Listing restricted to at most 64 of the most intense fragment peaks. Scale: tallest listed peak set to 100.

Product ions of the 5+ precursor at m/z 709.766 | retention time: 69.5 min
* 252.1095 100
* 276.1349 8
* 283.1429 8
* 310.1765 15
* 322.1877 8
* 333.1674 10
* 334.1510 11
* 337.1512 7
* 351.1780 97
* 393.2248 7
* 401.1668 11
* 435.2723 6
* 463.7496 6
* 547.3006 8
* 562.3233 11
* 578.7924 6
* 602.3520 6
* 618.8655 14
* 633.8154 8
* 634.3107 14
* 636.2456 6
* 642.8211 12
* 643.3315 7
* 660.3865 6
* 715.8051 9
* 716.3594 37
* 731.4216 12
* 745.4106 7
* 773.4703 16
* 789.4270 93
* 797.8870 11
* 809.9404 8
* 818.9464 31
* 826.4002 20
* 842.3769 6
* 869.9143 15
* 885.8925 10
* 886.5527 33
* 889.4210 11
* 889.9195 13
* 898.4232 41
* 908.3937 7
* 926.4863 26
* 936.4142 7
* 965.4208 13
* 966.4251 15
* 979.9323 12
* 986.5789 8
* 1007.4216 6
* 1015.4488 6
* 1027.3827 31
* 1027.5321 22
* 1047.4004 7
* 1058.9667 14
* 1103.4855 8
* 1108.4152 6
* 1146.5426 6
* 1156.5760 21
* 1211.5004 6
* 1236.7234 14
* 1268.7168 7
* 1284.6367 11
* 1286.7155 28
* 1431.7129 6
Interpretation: NHVPVLAIAAHIPSSEIGSGYFQETHPQELFR
Confidence: 99%
Could also be: nothing close
Mods: none
Formula: C161H242N44O47
Theoretical neutral mass: 3543.7899 Da
Explained intensity: 71%
Bonds covered: 21 of 31
Residues the ladder does not order: N1-H2, P4-V5, I8-A10, P13-E16, P27-E29, F31-R32
Fragment ions: 252.1095 b2, 276.1349 FQ internal, 322.1877 y2, 333.1674 b3-H2O, 334.1510 b3-NH3, 351.1780 b3, 393.2248 IAAH internal, 401.1668 PSSE internal, 435.2723 y3, 463.7496 y7(2+), 547.3006 b5, 562.3233 b11(2+), 578.7924 y9(2+), 618.8655 b12(2+), 633.8154 y10-H2O(2+), 634.3107 y10-NH3(2+), 642.8211 y10(2+), 660.3865 b6, 716.3594 y11(2+), 731.4216 b7, 789.4270 y6, 797.8870 y12(2+), 809.9404 b16-H2O(2+), 818.9464 b16(2+), 826.4002 y13(2+), 869.9143 y14(2+), 889.4210 y15-H2O(2+), 889.9195 y15-NH3(2+), 898.4232 y15(2+), 926.4863 y7, 986.5789 b10, 1027.5321 y8, 1146.5426 y20-NH3(2+), 1156.5760 y9, 1236.7234 b12, 1284.6367 y10, 1431.7129 y11

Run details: Digestion was done with trypsin. MS instrument: Orbitrap Exploris 480 | fragmentation: HCD.